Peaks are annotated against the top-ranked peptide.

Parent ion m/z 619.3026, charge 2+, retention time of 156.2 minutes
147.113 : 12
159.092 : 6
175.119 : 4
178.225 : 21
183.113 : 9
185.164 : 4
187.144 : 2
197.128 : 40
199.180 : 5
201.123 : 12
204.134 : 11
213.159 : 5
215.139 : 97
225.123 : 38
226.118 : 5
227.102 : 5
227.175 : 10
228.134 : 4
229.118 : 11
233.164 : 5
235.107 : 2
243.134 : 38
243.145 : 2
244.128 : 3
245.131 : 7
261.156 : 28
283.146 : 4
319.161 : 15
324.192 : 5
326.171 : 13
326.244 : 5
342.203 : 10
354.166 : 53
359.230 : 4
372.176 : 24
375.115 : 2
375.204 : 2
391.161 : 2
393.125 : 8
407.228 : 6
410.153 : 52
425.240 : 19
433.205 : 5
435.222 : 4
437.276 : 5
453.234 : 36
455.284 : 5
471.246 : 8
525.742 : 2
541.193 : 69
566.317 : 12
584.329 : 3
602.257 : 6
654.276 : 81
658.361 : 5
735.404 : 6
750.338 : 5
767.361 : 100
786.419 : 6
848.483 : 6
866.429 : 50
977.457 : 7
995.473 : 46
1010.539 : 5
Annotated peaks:
| m/z | ion |
|---|---|
| 147.113 | y1+ +K |
| 261.156 | y2+ +N |
| 410.153 | y3+ +C[Methylthio] |
| 541.193 | y4+ +M |
| 654.276 | y5+ +L |
| 767.361 | y6+ +L |
| 866.429 | y7+ +V |
| 995.473 | y8+ +E |
| 243.134 | b2+ +EL |
| 372.176 | b3+ +E |
| 471.246 | b4+ +V |
| 584.329 | b5+ +L |
| 977.457 | b8+ +LMC[Methylthio] |
| 243.145 | y2-H2O+ |
| 244.128 | y2-NH3+ |
| 393.125 | y3-NH3+ |
| 750.338 | y6-NH3+ |
| 225.123 | b2-H2O+ |
| 354.166 | b3-H2O+ |
| 453.234 | b4-H2O+ |
| 566.317 | b5-H2O+ |
| 215.139 | a2+ |
| 185.164 | int VL-CO |
| 199.180 | int LL-CO |
| 201.123 | int EV-CO |
| 213.159 | int VL |
| 227.175 | int LL |
| 229.118 | int EV |
| 245.131 | int LM |
| 324.192 | int LEV-H2O |
| 326.244 | int VLL |
| 342.203 | int LEV |
| 455.284 | int LEVL |
Candidate peptides:
- ELEVLLMC[Methylthio]NK: confident, 99%
Modified residues: methylthio (MMTS) blocking on C8
Theoretical neutral mass: 1236.5916 Da
Precursor error: -0.8 ppm
Intensity explained: 79%
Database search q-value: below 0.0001
Protein: Large ribosomal subunit protein eL32 (Rpl32, P62911)
Species: Mus musculus
Order not fixed by the main ion series: E1-L2

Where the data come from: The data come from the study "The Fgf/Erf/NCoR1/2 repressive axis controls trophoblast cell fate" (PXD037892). Species of origin: Mus musculus. Experimental condition: strain: TSGFP trophoblast stem cell line; material: trophoblast stem cells; genotype: Tbl1x-3xFlag overexpression; treatment: PD0325901; dose: 3 µM; extract: anti-FLAG co-immunoprecipitation of nuclear extract, on-bead digest; method: Orbitrap Fusion Lumos. Peptides were produced with trypsin as the protease. Acquired with HCD fragmentation.